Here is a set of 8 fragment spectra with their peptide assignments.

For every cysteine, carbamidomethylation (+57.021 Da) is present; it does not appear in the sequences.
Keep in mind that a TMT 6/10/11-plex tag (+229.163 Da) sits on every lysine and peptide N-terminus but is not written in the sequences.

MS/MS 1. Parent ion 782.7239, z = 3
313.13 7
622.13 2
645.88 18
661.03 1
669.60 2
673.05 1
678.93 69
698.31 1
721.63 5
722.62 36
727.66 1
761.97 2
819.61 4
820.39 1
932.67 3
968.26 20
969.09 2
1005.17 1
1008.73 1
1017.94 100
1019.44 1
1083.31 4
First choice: VVNAPIFHVNSDDPEAVMY (confidence 90%)
Modified residues: only the fixed ones; Calculated monoisotopic mass: 2345.1565 Da; Bond coverage: 6 of 18; Protein: 2-oxoglutarate dehydrogenase complex component E1 (Ogdh, Q5XI78); Species: Rattus norvegicus; Precursor neutral mass: 2345.150 Da
Marked peaks:
313.13 7 y2
622.13 2 unassigned
645.88 18 b16+++
661.03 1 unassigned
669.60 2 unassigned
673.05 1 unassigned
678.93 69 unassigned
698.31 1 unassigned
721.63 5 unassigned
722.62 36 unassigned
727.66 1 unassigned
761.97 2 b12++
819.61 4 b13++
820.39 1 unassigned
932.67 3 b15++
968.26 20 b16++
969.09 2 unassigned
1005.17 1 unassigned
1008.73 1 unassigned
1017.94 100 b17++
1019.44 1 unassigned
1083.31 4 b18++

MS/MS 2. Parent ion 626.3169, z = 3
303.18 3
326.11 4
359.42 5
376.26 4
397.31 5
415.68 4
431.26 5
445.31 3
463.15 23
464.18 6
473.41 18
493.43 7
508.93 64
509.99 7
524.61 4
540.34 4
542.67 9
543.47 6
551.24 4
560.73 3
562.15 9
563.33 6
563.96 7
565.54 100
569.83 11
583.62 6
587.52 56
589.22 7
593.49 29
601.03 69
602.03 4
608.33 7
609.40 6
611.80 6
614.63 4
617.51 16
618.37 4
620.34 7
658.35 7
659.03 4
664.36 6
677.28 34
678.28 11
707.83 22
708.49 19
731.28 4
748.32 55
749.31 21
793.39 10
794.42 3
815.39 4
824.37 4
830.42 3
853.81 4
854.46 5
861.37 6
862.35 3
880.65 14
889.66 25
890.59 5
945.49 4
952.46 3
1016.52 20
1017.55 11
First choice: GAFDPLDAIADVCQR (confidence 99%)
Modified residues: only the fixed ones; Calculated monoisotopic mass: 1875.9352 Da; Bond coverage: 8 of 14; Protein: Cysteine sulfinic acid decarboxylase (Csad, Q64611); Species: Rattus norvegicus; Precursor neutral mass: 1875.929 Da
Marked peaks:
303.18 3 y2
326.11 4 unassigned
359.42 5 unassigned
376.26 4 unassigned
397.31 5 unassigned
415.68 4 unassigned
431.26 5 y7++
445.31 3 unassigned
463.15 23 y3
464.18 6 unassigned
473.41 18 b7++
493.43 7 unassigned
508.93 64 b8++
509.99 7 unassigned
524.61 4 unassigned
540.34 4 unassigned
542.67 9 unassigned
543.47 6 unassigned
551.24 4 unassigned
560.73 3 unassigned
562.15 9 y4
563.33 6 unassigned
563.96 7 unassigned
565.54 100 b9++
569.83 11 unassigned
583.62 6 unassigned
587.52 56 unassigned
589.22 7 unassigned
593.49 29 unassigned
601.03 69 b10++
602.03 4 unassigned
608.33 7 unassigned
609.40 6 unassigned
611.80 6 unassigned
614.63 4 unassigned
617.51 16 unassigned
618.37 4 unassigned
620.34 7 unassigned
658.35 7 b11++
659.03 4 unassigned
664.36 6 unassigned
677.28 34 y5
678.28 11 y5 M+1
707.83 22 b12++
708.49 19 unassigned
731.28 4 y6-NH3
748.32 55 y6
749.31 21 y6 M+1
793.39 10 unassigned
794.42 3 unassigned
815.39 4 unassigned
824.37 4 unassigned
830.42 3 b6
853.81 4 unassigned
854.46 5 unassigned
861.37 6 y7
862.35 3 y7 M+1
880.65 14 unassigned
889.66 25 unassigned
890.59 5 unassigned
945.49 4 b7
952.46 3 unassigned
1016.52 20 b8
1017.55 11 b8 M+1

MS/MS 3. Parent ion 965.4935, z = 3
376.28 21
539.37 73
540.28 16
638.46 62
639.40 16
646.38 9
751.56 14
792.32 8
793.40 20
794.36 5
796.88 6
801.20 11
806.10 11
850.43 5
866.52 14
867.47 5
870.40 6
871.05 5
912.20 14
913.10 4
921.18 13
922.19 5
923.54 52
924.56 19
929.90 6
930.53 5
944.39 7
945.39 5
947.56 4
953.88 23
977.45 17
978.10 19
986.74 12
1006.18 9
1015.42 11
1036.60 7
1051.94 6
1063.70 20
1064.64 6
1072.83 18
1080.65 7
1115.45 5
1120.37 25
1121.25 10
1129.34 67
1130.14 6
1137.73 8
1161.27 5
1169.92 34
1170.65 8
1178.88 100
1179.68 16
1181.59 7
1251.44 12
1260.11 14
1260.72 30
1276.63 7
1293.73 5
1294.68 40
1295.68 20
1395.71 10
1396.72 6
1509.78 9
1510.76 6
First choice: SVTEFN[Deamidated]GDTITNTM[Oxidation]TLGDIVYK (confidence 90%)
Modified residues: deamidation on N6 and oxidation on M14; Calculated monoisotopic mass: 2893.4673 Da; Bond coverage: 16 of 21; Protein: Fatty acid-binding protein, liver (Fabp1, P02692); Species: Rattus norvegicus; Precursor neutral mass: 2893.459 Da
Marked peaks:
376.28 21 y1
539.37 73 y2
540.28 16 y2 M+1
638.46 62 y3
639.40 16 y3 M+1
646.38 9 b4
751.56 14 y4
792.32 8 unassigned
793.40 20 b5
794.36 5 b5 M+1
796.88 6 b13-H2O++
801.20 11 y12++
806.10 11 b13++
850.43 5 unassigned
866.52 14 y5
867.47 5 y5 M+1
870.40 6 b14-H2O++
871.05 5 unassigned
912.20 14 unassigned
913.10 4 unassigned
921.18 13 b15-H2O++
922.19 5 unassigned
923.54 52 y6
924.56 19 y6 M+1
929.90 6 b15++
930.53 5 unassigned
944.39 7 unassigned
945.39 5 unassigned
947.56 4 b7-H2O
953.88 23 unassigned
977.45 17 b16-H2O++
978.10 19 unassigned
986.74 12 b16++
1006.18 9 b17-H2O++
1015.42 11 b17++
1036.60 7 y7
1051.94 6 unassigned
1063.70 20 b18-H2O++
1064.64 6 unassigned
1072.83 18 b18++
1080.65 7 b8
1115.45 5 unassigned
1120.37 25 unassigned
1121.25 10 unassigned
1129.34 67 b19++
1130.14 6 unassigned
1137.73 8 y8
1161.27 5 unassigned
1169.92 34 b20-H2O++
1170.65 8 unassigned
1178.88 100 b20++
1179.68 16 unassigned
1181.59 7 b9
1251.44 12 unassigned
1260.11 14 b21++
1260.72 30 unassigned
1276.63 7 b10-H2O
1293.73 5 unassigned
1294.68 40 b10
1295.68 20 b10 M+1
1395.71 10 b11
1396.72 6 b11 M+1
1509.78 9 b12
1510.76 6 b12 M+1

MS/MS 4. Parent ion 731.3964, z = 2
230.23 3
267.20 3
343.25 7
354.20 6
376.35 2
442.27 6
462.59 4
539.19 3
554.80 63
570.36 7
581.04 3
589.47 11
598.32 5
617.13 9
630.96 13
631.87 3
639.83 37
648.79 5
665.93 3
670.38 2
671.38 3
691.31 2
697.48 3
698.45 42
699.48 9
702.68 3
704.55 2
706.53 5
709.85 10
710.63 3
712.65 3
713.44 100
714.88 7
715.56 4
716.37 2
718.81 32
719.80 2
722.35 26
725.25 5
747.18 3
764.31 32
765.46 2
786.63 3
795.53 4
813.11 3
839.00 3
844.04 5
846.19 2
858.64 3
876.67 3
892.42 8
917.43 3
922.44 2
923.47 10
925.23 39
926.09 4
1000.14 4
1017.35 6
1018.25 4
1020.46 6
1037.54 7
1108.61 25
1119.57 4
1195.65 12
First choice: LVQQPQNASTF (confidence 99%)
Modified residues: only the fixed ones; Calculated monoisotopic mass: 1460.7826 Da; Bond coverage: 9 of 10; Protein: 4-aminobutyrate aminotransferase, mitochondrial (Abat, P50554); Species: Rattus norvegicus; Precursor neutral mass: 1460.778 Da
Marked peaks:
230.23 3 unassigned
267.20 3 y2
343.25 7 b1
354.20 6 y3
376.35 2 unassigned
442.27 6 b2
462.59 4 unassigned
539.19 3 y5
554.80 63 unassigned
570.36 7 b3
581.04 3 unassigned
589.47 11 unassigned
598.32 5 unassigned
617.13 9 unassigned
630.96 13 unassigned
631.87 3 unassigned
639.83 37 unassigned
648.79 5 unassigned
665.93 3 unassigned
670.38 2 a4
671.38 3 unassigned
691.31 2 unassigned
697.48 3 unassigned
698.45 42 b4
699.48 9 b4 M+1
702.68 3 unassigned
704.55 2 unassigned
706.53 5 unassigned
709.85 10 unassigned
710.63 3 unassigned
712.65 3 unassigned
713.44 100 unassigned
714.88 7 unassigned
715.56 4 unassigned
716.37 2 unassigned
718.81 32 unassigned
719.80 2 unassigned
722.35 26 parent-H2O++
725.25 5 unassigned
747.18 3 unassigned
764.31 32 y7
765.46 2 y7 M+1
786.63 3 unassigned
795.53 4 b5
813.11 3 unassigned
839.00 3 unassigned
844.04 5 unassigned
846.19 2 unassigned
858.64 3 unassigned
876.67 3 unassigned
892.42 8 y8
917.43 3 unassigned
922.44 2 unassigned
923.47 10 b6
925.23 39 unassigned
926.09 4 unassigned
1000.14 4 unassigned
1017.35 6 unassigned
1018.25 4 unassigned
1020.46 6 unassigned
1037.54 7 b7
1108.61 25 b8
1119.57 4 y10
1195.65 12 b9

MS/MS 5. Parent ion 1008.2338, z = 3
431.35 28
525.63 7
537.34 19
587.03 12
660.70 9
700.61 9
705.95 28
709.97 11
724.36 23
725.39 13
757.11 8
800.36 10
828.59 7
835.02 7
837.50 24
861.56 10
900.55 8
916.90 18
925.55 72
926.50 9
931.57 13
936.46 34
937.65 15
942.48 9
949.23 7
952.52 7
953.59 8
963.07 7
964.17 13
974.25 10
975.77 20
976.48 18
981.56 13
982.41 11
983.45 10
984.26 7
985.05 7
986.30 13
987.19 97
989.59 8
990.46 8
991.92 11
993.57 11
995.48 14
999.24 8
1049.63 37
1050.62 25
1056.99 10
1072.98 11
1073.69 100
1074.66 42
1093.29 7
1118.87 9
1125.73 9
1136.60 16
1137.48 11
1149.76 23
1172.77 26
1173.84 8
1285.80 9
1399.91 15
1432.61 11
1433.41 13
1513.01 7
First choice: ESYDIVISNCVINLVPDKQK at M+1 (confidence 99%)
Modified residues: only the fixed ones; Calculated monoisotopic mass: 3020.6825 Da; Bond coverage: 12 of 19; Protein: Arsenite methyltransferase (As3mt, Q8VHT6); Species: Rattus norvegicus; Precursor neutral mass: 3021.680 Da (M+1 peak)
Marked peaks:
431.35 28 y3++
525.63 7 unassigned
537.34 19 y5++
587.03 12 y6++
660.70 9 unassigned
700.61 9 y8++
705.95 28 b10++
709.97 11 unassigned
724.36 23 b4
725.39 13 b4 M+1
757.11 8 y9++
800.36 10 unassigned
828.59 7 unassigned
835.02 7 unassigned
837.50 24 b5
861.56 10 y3
900.55 8 unassigned
916.90 18 unassigned
925.55 72 b14++
926.50 9 unassigned
931.57 13 unassigned
936.46 34 b6
937.65 15 b6 M+1
942.48 9 unassigned
949.23 7 unassigned
952.52 7 unassigned
953.59 8 unassigned
963.07 7 unassigned
964.17 13 unassigned
974.25 10 unassigned
975.77 20 unassigned
976.48 18 unassigned
981.56 13 unassigned
982.41 11 unassigned
983.45 10 unassigned
984.26 7 unassigned
985.05 7 unassigned
986.30 13 unassigned
987.19 97 y13++
989.59 8 unassigned
990.46 8 unassigned
991.92 11 unassigned
993.57 11 unassigned
995.48 14 unassigned
999.24 8 unassigned
1049.63 37 b7
1050.62 25 b7 M+1
1056.99 10 unassigned
1072.98 11 unassigned
1073.69 100 y5
1074.66 42 y5 M+1
1093.29 7 y15++
1118.87 9 unassigned
1125.73 9 unassigned
1136.60 16 b8
1137.48 11 b8 M+1
1149.76 23 y16++
1172.77 26 y6
1173.84 8 y6 M+1
1285.80 9 y7
1399.91 15 y8
1432.61 11 unassigned
1433.41 13 unassigned
1513.01 7 y9

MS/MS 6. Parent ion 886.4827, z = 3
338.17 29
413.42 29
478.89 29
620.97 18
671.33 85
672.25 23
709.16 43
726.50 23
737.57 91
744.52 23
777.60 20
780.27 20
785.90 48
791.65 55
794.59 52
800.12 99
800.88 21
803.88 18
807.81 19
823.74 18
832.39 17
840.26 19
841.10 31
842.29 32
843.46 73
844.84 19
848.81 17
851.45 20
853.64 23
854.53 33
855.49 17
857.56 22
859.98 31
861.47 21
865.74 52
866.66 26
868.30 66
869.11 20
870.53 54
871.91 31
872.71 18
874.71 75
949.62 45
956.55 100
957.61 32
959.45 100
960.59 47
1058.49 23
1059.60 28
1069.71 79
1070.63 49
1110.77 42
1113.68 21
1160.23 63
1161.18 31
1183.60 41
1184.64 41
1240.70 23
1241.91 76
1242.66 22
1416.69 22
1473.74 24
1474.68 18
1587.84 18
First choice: QITATVLINGPNFVSSNPHVYR at M+1 (confidence 99%)
Modified residues: only the fixed ones; Calculated monoisotopic mass: 2655.4336 Da; Bond coverage: 12 of 21; Protein: Bile acid-CoA:amino acid N-acyltransferase (Baat, Q63276); Species: Rattus norvegicus; Precursor neutral mass: 2656.426 Da (M+1 peak)
Marked peaks:
338.17 29 y2
413.42 29 unassigned
478.89 29 b7++
620.97 18 b10++
671.33 85 y5
672.25 23 y5 M+1
709.16 43 y12++
726.50 23 b12++ or b5-H2O
737.57 91 y13++
744.52 23 b5
777.60 20 unassigned
780.27 20 unassigned
785.90 48 unassigned
791.65 55 unassigned
794.59 52 y14++
800.12 99 b13++
800.88 21 unassigned
803.88 18 unassigned
807.81 19 unassigned
823.74 18 unassigned
832.39 17 unassigned
840.26 19 unassigned
841.10 31 unassigned
842.29 32 unassigned
843.46 73 b6
844.84 19 unassigned
848.81 17 unassigned
851.45 20 unassigned
853.64 23 unassigned
854.53 33 unassigned
855.49 17 unassigned
857.56 22 unassigned
859.98 31 unassigned
861.47 21 unassigned
865.74 52 unassigned
866.66 26 unassigned
868.30 66 unassigned
869.11 20 unassigned
870.53 54 unassigned
871.91 31 unassigned
872.71 18 unassigned
874.71 75 unassigned
949.62 45 unassigned
956.55 100 b7
957.61 32 b7 M+1
959.45 100 y8
960.59 47 y8 M+1
1058.49 23 y9
1059.60 28 unassigned
1069.71 79 b8
1070.63 49 b8 M+1
1110.77 42 b19++
1113.68 21 unassigned
1160.23 63 b20++
1161.18 31 unassigned
1183.60 41 b9
1184.64 41 unassigned
1240.70 23 b10
1241.91 76 b21++
1242.66 22 unassigned
1416.69 22 y12
1473.74 24 y13
1474.68 18 y13 M+1
1587.84 18 y14

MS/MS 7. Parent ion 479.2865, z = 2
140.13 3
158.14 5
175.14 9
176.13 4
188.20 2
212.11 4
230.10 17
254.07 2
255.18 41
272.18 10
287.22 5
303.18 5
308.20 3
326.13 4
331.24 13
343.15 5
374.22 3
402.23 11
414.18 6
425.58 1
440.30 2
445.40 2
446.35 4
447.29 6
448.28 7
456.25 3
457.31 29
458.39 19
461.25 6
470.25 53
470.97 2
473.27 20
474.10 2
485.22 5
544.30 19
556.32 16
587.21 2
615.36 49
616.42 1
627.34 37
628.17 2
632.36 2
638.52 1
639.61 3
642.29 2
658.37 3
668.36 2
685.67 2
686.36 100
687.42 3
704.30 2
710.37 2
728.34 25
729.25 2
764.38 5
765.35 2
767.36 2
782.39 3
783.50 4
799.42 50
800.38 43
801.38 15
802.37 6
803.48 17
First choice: TAAAAAPR (confidence 99%)
Modified residues: only the fixed ones; Calculated monoisotopic mass: 956.5606 Da; Bond coverage: 7 of 7; Precursor neutral mass: 956.558 Da
Marked peaks:
140.13 3 unassigned
158.14 5 y1-NH3
175.14 9 y1
176.13 4 unassigned
188.20 2 unassigned
212.11 4 unassigned
230.10 17 unassigned
254.07 2 unassigned
255.18 41 unassigned
272.18 10 y2
287.22 5 unassigned
303.18 5 a1
308.20 3 unassigned
326.13 4 y3-NH3
331.24 13 b1
343.15 5 y3
374.22 3 a2
402.23 11 b2
414.18 6 y4
425.58 1 unassigned
440.30 2 unassigned
445.40 2 unassigned
446.35 4 unassigned
447.29 6 unassigned
448.28 7 unassigned
456.25 3 unassigned
457.31 29 unassigned
458.39 19 unassigned
461.25 6 unassigned
470.25 53 parent-H2O++
470.97 2 unassigned
473.27 20 b3
474.10 2 b3 M+1
485.22 5 y5
544.30 19 b4
556.32 16 y6
587.21 2 unassigned
615.36 49 b5
616.42 1 b5 M+1
627.34 37 y7
628.17 2 y7 M+1
632.36 2 unassigned
638.52 1 unassigned
639.61 3 unassigned
642.29 2 unassigned
658.37 3 a6
668.36 2 b6-H2O
685.67 2 unassigned
686.36 100 b6
687.42 3 b6 M+1
704.30 2 unassigned
710.37 2 unassigned
728.34 25 unassigned
729.25 2 unassigned
764.38 5 unassigned
765.35 2 unassigned
767.36 2 unassigned
782.39 3 unassigned
783.50 4 b7
799.42 50 unassigned
800.38 43 unassigned
801.38 15 unassigned
802.37 6 unassigned
803.48 17 unassigned

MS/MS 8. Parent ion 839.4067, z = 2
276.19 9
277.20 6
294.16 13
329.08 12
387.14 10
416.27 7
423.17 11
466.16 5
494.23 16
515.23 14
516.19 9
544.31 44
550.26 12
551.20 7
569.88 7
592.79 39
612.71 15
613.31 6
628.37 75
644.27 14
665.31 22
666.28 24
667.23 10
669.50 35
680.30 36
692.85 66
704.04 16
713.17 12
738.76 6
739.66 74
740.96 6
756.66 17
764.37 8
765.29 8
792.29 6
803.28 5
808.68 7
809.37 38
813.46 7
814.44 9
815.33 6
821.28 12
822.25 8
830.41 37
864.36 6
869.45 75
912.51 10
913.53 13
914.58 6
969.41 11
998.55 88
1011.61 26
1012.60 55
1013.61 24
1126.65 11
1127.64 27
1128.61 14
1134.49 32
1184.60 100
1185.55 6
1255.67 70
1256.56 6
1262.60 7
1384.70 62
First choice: WQPDIEWAEQF (confidence 99%)
Modified residues: only the fixed ones; Calculated monoisotopic mass: 1676.8038 Da; Bond coverage: 7 of 10; Precursor neutral mass: 1676.799 Da
Marked peaks:
276.19 9 y2-H2O
277.20 6 unassigned
294.16 13 y2
329.08 12 unassigned
387.14 10 unassigned
416.27 7 b1
423.17 11 y3
466.16 5 unassigned
494.23 16 y4
515.23 14 unassigned
516.19 9 unassigned
544.31 44 b2
550.26 12 unassigned
551.20 7 unassigned
569.88 7 unassigned
592.79 39 unassigned
612.71 15 unassigned
613.31 6 a3
628.37 75 unassigned
644.27 14 unassigned
665.31 22 unassigned
666.28 24 unassigned
667.23 10 unassigned
669.50 35 unassigned
680.30 36 y5
692.85 66 unassigned
704.04 16 unassigned
713.17 12 unassigned
738.76 6 unassigned
739.66 74 unassigned
740.96 6 unassigned
756.66 17 unassigned
764.37 8 unassigned
765.29 8 unassigned
792.29 6 y6-NH3
803.28 5 unassigned
808.68 7 unassigned
809.37 38 y6
813.46 7 unassigned
814.44 9 unassigned
815.33 6 unassigned
821.28 12 unassigned
822.25 8 unassigned
830.41 37 parent-H2O++
864.36 6 unassigned
869.45 75 b5
912.51 10 unassigned
913.53 13 unassigned
914.58 6 unassigned
969.41 11 unassigned
998.55 88 b6
1011.61 26 unassigned
1012.60 55 unassigned
1013.61 24 unassigned
1126.65 11 unassigned
1127.64 27 unassigned
1128.61 14 unassigned
1134.49 32 y9
1184.60 100 b7
1185.55 6 b7 M+1
1255.67 70 b8
1256.56 6 b8 M+1
1262.60 7 y10
1384.70 62 b9

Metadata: organism=Rattus norvegicus. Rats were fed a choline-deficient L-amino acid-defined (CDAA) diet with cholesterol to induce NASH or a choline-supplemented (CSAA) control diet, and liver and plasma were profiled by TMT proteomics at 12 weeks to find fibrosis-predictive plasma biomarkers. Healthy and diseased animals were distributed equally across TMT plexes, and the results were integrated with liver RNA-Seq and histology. Proteolysis: trypsin. Recorded with CID fragmentation (instrument: Orbitrap Fusion Lumos). Low-resolution MS/MS; allow 0.5 m/z on fragment masses.